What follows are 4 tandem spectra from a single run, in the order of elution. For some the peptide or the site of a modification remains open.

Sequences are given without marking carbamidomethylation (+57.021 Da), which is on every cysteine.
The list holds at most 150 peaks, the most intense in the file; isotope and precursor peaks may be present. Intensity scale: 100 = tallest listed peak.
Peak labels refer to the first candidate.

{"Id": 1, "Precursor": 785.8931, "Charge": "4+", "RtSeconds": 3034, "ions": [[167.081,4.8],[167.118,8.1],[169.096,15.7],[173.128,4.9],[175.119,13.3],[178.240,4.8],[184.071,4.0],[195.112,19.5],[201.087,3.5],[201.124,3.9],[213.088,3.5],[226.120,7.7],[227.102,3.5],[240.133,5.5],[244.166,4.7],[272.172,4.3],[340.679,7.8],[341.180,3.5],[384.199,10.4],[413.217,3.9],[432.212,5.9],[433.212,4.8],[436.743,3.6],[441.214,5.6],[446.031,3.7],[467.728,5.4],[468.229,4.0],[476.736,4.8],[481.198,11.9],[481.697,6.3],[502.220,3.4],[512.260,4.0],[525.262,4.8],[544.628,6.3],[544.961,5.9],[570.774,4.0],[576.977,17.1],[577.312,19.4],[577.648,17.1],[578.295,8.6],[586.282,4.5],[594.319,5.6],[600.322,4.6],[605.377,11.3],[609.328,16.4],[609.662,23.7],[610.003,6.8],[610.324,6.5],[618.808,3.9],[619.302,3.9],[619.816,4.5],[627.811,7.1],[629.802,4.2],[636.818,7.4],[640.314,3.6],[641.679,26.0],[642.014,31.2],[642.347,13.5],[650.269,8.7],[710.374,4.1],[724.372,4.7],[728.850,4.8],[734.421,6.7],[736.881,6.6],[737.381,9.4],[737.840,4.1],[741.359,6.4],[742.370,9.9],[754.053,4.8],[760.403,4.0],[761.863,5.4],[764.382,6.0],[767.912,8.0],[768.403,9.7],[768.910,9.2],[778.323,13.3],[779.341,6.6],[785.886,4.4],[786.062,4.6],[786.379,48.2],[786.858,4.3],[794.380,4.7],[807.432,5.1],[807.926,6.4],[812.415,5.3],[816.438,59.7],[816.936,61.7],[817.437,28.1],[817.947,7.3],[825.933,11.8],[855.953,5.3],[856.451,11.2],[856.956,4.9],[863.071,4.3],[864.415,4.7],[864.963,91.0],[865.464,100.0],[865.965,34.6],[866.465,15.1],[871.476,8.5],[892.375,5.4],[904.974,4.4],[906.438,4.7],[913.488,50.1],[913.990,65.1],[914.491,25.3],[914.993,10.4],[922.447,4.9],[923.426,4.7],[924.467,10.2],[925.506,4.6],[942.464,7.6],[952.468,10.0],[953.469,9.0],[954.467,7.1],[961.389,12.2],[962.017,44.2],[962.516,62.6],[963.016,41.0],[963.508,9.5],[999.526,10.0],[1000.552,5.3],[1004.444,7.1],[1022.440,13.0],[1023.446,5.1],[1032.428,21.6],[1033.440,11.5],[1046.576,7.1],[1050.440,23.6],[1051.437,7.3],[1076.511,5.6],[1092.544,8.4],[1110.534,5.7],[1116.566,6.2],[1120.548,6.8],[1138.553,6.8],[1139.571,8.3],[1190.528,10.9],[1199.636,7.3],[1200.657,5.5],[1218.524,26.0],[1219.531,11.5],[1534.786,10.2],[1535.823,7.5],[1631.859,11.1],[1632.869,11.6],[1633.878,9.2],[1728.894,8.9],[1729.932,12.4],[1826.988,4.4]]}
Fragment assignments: 167.118: int. PP-28, 169.096: int. AP, 173.128: int. TV-28, 175.119: y1, 195.112: int. PP, 201.124: int. TV, 240.133: int. APA, 340.679: b7-98^2, 341.180: b7-98^2 isotope, 384.199: b4-98, 441.214: b10-98^2, 476.736: b11-98^2, 481.198: b10-18^2, 481.697: b10-18^2 isotope, 525.262: b12-98^2, 544.628: y14^3, 544.961: y14^3 isotope, 576.977: y15^3, 577.312: y15^3 isotope, 577.648: y15^3 2nd isotope, 600.322: y10^2, 605.377: y5, 609.328: y16^3, 609.662: y16^3 isotope, 641.679: y17^3, 642.014: y17^3 isotope, 642.347: y17^3 2nd isotope, 650.269: b6, 710.374: y12-18^2, 734.421: y6, 737.381: b8-98, 767.912: y13^2, 778.323: b7, 785.886: parent^4, 794.380: b9-98, 807.432: y14-18^2, 807.926: y14-17^2, 816.438: y14^2, 816.936: y14^2 isotope, 817.437: y14^2 2nd isotope, 855.953: y15-18^2, 856.451: y15-17^2, 856.956: y15-17^2 isotope, 864.963: y15^2, 865.464: y15^2 isotope, 865.965: y15^2 2nd isotope, 866.465: y15^2 3rd isotope, 871.476: y7, 892.375: b9, 904.974: y16-17^2, 913.488: y16^2, 913.990: y16^2 isotope, 914.491: y16^2 2nd isotope, 914.993: y16^2 3rd isotope, 922.447: b20-98^2, 952.468: b11-98, 953.469: b11-98 isotope, 954.467: b11-98 2nd isotope, 961.389: b10-18, 962.017: y17^2, 962.516: y17^2 isotope, 963.016: y17^2 2nd isotope, 999.526: y8, 1022.440: a11, 1023.446: a11 isotope, 1032.428: b11-18, 1033.440: b11-18 isotope, 1050.440: b11, 1051.437: b11 isotope, 1116.566: y21-17^2, 1120.548: b13-98, 1190.528: a13, 1199.636: y10, 1218.524: b13, 1219.531: b13 isotope, 1534.786: y13, 1631.859: y14, 1632.869: y14 isotope, 1633.878: y14 2nd isotope, 1728.894: y15
Ranked matches:
1) S[+79.9663]RSAPAQGGSAPAPPPPPTHTVQHEGFLLR [low, 55%]
2) SRS[+79.9663]APAQGGSAPAPPPPPTHTVQHEGFLLR [low, 45%]
Too few site-determining ions to place the modification firmly.
Protein: Spectrin beta chain (Sptbn4, Q8VIE5) | Taxon: Mus musculus | Observed mass: 3139.543 Da

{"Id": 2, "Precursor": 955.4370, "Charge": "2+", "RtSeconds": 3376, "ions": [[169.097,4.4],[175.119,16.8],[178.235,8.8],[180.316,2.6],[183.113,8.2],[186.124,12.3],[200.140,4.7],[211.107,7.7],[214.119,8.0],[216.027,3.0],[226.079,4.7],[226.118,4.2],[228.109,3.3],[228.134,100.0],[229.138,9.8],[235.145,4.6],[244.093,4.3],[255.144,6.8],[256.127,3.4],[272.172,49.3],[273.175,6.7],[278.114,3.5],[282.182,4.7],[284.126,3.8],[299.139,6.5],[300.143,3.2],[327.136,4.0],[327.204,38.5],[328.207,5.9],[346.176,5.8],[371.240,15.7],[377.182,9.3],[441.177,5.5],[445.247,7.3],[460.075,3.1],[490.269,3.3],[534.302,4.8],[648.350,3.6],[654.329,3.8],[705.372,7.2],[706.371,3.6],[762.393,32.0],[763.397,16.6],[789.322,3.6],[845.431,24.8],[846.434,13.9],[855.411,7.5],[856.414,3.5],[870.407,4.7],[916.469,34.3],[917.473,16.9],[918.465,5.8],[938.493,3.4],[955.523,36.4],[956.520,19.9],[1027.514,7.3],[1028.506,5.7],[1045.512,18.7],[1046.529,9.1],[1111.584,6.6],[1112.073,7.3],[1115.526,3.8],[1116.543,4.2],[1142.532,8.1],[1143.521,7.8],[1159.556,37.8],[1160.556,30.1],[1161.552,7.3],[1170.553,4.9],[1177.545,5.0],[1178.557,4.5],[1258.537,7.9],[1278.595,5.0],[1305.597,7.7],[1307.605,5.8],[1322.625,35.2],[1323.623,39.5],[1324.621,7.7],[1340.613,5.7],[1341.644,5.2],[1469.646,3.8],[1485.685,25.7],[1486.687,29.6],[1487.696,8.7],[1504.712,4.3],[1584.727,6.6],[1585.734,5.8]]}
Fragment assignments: 175.119: y1, 186.124: int. NV-28, 200.140: a2, 211.107: b2-17, 214.119: int. NV, 228.134: b2, 229.138: b2 isotope, 244.093: int. NE, 255.144: y2-17, 272.172: y2, 273.175: y2 isotope, 278.114: int. YN, 299.139: int. YY-28, 327.136: int. YY, 327.204: b3, 328.207: b3 isotope, 371.240: y3, 377.182: int. NVY, 441.177: int. YYN, 490.269: b4, 534.302: y4, 648.350: y5, 705.372: y6, 706.371: y6 isotope, 762.393: y7, 763.397: y7 isotope, 845.431: y8-98, 846.434: y8-98 isotope, 916.469: y9-98, 917.473: y9-98 isotope, 1045.512: y10-98, 1159.556: y11-98, 1160.556: y11-98 isotope, 1161.552: y11-98 2nd isotope, 1278.595: b12-98, 1322.625: y12-98, 1323.623: y12-98 isotope, 1324.621: y12-98 2nd isotope, 1485.685: y13-98, 1486.687: y13-98 isotope, 1487.696: y13-98 2nd isotope, 1584.727: y14-98, 1585.734: y14-98 isotope
Ranked matches:
1) INVYYNEAT[+79.9663]GGNYVPR [fairly high, 90%]
Protein: Tubulin beta-4A chain (Tubb4a, Q9D6F9) | Taxon: Mus musculus | Observed mass: 1908.859 Da | Order taken from the database: I1-N2, Y5-T9

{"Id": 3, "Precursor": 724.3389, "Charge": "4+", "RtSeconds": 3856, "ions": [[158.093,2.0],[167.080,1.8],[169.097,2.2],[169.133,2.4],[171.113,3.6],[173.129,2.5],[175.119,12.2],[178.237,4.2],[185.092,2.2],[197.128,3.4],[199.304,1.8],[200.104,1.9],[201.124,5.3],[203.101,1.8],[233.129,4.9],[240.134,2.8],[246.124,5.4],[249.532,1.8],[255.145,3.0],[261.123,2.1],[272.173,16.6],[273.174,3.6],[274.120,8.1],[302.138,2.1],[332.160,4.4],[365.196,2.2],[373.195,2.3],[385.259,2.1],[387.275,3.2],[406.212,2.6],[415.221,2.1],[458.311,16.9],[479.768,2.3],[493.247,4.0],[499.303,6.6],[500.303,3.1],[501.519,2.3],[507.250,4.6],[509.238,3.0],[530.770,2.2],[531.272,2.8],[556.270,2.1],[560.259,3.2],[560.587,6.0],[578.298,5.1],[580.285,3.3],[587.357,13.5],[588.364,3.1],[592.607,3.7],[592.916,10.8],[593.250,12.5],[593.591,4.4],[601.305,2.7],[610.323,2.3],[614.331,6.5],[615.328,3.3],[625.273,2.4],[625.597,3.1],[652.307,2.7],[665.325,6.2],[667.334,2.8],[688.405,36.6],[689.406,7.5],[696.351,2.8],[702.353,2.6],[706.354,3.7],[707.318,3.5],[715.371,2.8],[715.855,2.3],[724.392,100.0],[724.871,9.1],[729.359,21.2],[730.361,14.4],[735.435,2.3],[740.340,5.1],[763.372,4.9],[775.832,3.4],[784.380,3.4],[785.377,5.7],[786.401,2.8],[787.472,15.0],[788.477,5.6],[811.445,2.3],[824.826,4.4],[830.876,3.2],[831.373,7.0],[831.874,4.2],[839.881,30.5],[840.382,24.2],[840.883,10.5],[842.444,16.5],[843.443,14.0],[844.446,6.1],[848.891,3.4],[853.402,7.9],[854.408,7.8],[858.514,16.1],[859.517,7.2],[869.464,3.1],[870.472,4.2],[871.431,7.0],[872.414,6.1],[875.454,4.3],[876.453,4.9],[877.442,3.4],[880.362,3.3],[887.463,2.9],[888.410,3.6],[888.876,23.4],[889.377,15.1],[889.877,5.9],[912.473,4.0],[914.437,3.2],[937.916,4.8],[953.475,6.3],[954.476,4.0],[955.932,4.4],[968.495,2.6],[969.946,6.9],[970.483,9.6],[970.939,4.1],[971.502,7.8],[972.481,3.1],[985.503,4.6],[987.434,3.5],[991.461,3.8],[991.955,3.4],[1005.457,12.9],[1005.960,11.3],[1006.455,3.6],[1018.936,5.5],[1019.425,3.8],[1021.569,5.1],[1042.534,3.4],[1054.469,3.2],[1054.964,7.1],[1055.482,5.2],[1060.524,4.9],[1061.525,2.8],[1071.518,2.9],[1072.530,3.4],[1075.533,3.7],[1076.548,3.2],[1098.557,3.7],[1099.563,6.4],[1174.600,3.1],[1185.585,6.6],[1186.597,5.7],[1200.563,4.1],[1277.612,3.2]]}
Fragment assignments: 158.093: y1-17, 169.097: b2-17, 175.119: y1, 302.138: int. TEA, 332.160: b3-17, 387.275: y3, 415.221: int. TEAI, 458.311: y4, 587.357: y5, 588.364: y5 isotope, 592.916: b14^3, 593.250: b14^3 isotope, 625.273: b15^3, 688.405: y6, 689.406: y6 isotope, 702.353: b12-98^2, 740.340: b6, 787.472: y7, 788.477: y7 isotope, 839.881: b14-98^2, 840.382: b14-98^2 isotope, 840.883: b14-98^2 2nd isotope, 858.514: y8, 859.517: y8 isotope, 880.362: b14-17^2, 888.410: b15-98^2, 888.876: b14^2, 889.377: b14^2 isotope, 889.877: b14^2 2nd isotope, 969.946: b16-98^2, 991.461: y17-17^2, 991.955: y17-17^2 isotope, 1005.457: b17-98^2, 1005.960: b17-98^2 isotope, 1006.455: b17-98^2 2nd isotope, 1018.936: b16^2, 1021.569: y9
Ranked matches:
1) KGYFEDRRPS[+79.9663]ANCDPYAVTEAIVR [fairly high, 90%]
Observed mass: 2893.326 Da | Order taken from the database: K1-D6, R7-D14, I22-V23

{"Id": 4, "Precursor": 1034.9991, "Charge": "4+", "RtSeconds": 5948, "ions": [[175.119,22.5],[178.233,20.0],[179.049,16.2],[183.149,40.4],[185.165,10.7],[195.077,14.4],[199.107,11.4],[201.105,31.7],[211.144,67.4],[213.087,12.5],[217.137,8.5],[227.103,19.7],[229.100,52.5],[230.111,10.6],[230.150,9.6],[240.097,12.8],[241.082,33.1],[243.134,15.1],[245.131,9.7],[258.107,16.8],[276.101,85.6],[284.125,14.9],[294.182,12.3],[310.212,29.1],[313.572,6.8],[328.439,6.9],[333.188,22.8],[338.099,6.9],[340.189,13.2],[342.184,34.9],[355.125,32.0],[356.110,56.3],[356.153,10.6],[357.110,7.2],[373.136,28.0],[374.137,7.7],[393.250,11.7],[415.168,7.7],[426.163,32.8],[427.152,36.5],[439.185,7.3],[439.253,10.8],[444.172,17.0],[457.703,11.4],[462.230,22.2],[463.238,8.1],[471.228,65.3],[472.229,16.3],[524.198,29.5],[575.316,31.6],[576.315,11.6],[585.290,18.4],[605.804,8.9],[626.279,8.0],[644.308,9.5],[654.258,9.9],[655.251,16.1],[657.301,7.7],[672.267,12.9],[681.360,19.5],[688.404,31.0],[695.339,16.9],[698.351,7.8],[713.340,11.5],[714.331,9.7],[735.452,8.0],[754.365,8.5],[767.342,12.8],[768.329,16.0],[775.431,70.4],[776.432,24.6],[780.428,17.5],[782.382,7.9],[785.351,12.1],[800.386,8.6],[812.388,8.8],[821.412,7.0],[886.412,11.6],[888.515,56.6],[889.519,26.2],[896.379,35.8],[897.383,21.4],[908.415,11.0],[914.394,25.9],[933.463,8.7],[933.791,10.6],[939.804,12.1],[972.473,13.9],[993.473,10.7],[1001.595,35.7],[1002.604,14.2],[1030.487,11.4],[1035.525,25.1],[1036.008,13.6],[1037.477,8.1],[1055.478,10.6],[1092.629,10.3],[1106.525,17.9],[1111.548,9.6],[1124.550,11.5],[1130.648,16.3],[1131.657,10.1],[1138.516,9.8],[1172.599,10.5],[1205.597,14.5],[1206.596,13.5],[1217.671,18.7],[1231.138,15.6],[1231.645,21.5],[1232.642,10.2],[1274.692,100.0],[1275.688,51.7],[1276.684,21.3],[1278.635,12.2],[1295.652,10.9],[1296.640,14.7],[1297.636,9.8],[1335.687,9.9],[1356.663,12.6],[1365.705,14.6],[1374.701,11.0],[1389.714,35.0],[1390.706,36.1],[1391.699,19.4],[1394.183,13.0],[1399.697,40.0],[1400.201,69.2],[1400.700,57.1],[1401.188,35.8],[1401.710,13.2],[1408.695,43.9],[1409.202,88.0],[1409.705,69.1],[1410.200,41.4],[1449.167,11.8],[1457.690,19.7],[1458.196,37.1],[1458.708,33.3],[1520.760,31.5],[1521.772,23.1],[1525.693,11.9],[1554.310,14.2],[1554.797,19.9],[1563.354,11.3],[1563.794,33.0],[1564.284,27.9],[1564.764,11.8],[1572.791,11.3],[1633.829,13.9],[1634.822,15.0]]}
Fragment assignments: 175.119: y1, 183.149: int. PL-28, 199.107: int. EP-28, 201.105: int. PM-28, 211.144: int. PL, 217.137: int. MI-28, 227.103: int. EP, 229.100: int. PM, 230.111: a2, 230.150: int. TK, 240.097: b2-18, 241.082: b2-17, 243.134: int. IE, 245.131: int. MI, 258.107: b2, 284.125: int. DAP, 310.212: int. PLV, 333.188: y3, 340.189: int. IEP, 342.184: int. PMI, 355.125: b3-18, 356.110: b3-17, 357.110: b3-17 isotope, 373.136: b3, 374.137: b3 isotope, 415.168: int. DAPM, 426.163: b4-18, 427.152: b4-17, 439.253: int. EPLV, 444.172: b4, 462.230: y4, 471.228: int. PMIE, 472.229: int. PMIE isotope, 524.198: b5-17, 575.316: y5, 576.315: y5 isotope, 585.290: int. PEETK, 654.258: b6-18, 672.267: b6, 681.360: int. PMIEPL, 688.404: y6, 767.342: b7-18, 768.329: b7-17, 775.431: y7, 776.432: y7 isotope, 785.351: b7, 888.515: y8, 889.519: y8 isotope, 896.379: b8-18, 897.383: b8-18 isotope, 914.394: b8, 1001.595: y9, 1002.604: y9 isotope, 1030.487: parent-18^4, 1106.525: b10-18, 1130.648: y10, 1131.657: y10 isotope, 1205.597: b11-18, 1206.596: b11-18 isotope, 1217.671: y11, 1231.138: y23-98^2, 1231.645: y23-98^2 isotope, 1274.692: y12, 1275.688: y12 isotope, 1276.684: y12 2nd isotope, 1295.652: y24-98^2, 1389.714: y13, 1390.706: y13 isotope, 1391.699: y13 2nd isotope, 1408.695: y26-98^2, 1409.202: y26-98^2 isotope, 1409.705: y26-98^2 2nd isotope, 1410.200: y26-98^2 3rd isotope, 1449.167: y26-17^2, 1457.690: y26^2, 1458.196: y26^2 isotope, 1458.708: y26^2 2nd isotope, 1520.760: y14, 1521.772: y14 isotope, 1633.829: y15, 1634.822: y15 isotope
Ranked matches:
1) QEDAPMIEPLVPEETKQS[+79.9663]SGEKLMDGSEILSLLESAR [low, 45%]
2) QEDAPMIEPLVPEETKQSS[+79.9663]GEKLMDGSEILSLLESAR [very low, 35%]
3) QEDAPMIEPLVPEET[+79.9663]KQSSGEKLMDGSEILSLLESAR [very low, 15%]
Too few site-determining ions to place the modification firmly.
Protein: Band 4.1-like protein 3 (Epb41l3, Q9WV92) | Taxon: Mus musculus | Observed mass: 4135.967 Da

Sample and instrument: Source organism: Mus musculus. Sample conditions: strain: C57; material: sensorimotor cortex homogenate; treatment: alpha-synuclein preformed fibrils; time: 3 months post-injection; extract: phosphopeptide enrichment (PolyMAC). Proteolytic enzyme: trypsin. Data were collected with HCD fragmentation on Orbitrap Fusion Lumos.